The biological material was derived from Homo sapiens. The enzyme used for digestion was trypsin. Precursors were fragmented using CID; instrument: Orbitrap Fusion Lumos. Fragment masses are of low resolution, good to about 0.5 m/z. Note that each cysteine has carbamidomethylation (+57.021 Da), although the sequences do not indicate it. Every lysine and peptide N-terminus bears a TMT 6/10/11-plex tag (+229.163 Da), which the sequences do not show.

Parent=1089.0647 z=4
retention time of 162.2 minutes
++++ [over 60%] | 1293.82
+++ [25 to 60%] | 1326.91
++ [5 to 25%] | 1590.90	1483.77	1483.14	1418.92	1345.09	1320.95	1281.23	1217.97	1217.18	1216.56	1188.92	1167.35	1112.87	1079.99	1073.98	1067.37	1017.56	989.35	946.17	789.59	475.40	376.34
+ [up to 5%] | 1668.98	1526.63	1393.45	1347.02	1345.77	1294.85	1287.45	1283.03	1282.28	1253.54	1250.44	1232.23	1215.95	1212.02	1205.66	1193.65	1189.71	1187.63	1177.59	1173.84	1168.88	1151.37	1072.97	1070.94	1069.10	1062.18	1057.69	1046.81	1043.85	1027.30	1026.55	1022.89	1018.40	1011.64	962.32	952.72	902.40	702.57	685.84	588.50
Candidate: ENIEEFAMGPEEAVKEAVEQFESQGVDLSNIVK
Chance of being right: 0.99
Runners-up: -
Calculated monoisotopic mass: 4352.2342 Da | Mass error: -1.0 ppm | Share of listed intensity explained: 27% | Bonds covered: 13 of 32 | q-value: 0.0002 | Protein match: Armadillo repeat-containing protein 6 (ARMC6, Q6NXE6) | Residues: 42-74
Fragment annotation:
ion	m/z
b18(2+)	1216.56
y7	1017.56
b22(2+)	1483.14
b24(2+)	1590.90
b21(2+)	1418.92
y2	475.40
y1	376.34
b17(2+)	1167.35
y5	789.59
y4	702.57
y3	588.50
y7+i	1018.40
b8	1193.65
y17(2+)	1046.81
b26(2+)	1668.98
y9	1173.84